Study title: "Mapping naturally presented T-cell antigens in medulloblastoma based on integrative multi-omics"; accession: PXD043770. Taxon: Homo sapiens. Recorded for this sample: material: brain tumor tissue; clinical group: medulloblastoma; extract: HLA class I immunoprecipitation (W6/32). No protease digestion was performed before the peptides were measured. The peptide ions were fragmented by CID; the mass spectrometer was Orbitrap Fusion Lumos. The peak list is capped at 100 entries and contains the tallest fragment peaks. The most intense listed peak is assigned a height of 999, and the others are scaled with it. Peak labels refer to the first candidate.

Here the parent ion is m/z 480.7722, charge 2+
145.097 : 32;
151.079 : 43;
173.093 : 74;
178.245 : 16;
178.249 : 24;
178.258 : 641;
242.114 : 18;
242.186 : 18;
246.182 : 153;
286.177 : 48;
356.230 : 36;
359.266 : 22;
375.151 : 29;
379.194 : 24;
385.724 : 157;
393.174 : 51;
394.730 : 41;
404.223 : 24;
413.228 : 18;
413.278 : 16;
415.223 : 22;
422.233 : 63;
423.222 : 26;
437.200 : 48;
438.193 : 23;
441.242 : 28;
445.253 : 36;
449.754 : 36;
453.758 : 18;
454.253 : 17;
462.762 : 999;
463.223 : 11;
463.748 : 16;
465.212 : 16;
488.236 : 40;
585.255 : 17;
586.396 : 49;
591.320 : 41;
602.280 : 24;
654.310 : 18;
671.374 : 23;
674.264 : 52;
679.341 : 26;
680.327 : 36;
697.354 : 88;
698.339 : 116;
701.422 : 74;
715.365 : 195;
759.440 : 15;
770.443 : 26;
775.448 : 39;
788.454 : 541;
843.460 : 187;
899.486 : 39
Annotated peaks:
m/z 246.182: y2 +KV
m/z 359.266: y3 +I
m/z 586.396: y5 +LN
m/z 701.422: y6 +D
m/z 788.454: y7 +S
m/z 394.730: y7(2+)
m/z 445.253: y8(2+) +T
m/z 173.093: b2 +AT
m/z 375.151: b4 +SD
m/z 488.236: b5 +L
m/z 602.280: b6 +N
m/z 715.365: b7 +I
m/z 843.460: b8 +K
m/z 422.233: b8(2+)
m/z 770.443: y7-18
m/z 385.724: y7-18(2+)
m/z 242.114: b3-18
m/z 585.255: b6-17
m/z 697.354: b7-18
m/z 698.339: b7-17
m/z 413.228: b8-18(2+)
m/z 145.097: a2
m/z 242.186: IK internal
m/z 356.230: NIK internal
Peptide call: ATSDLNIKV, almost certain
Explained intensity: 46%
Protein's organism: Homo sapiens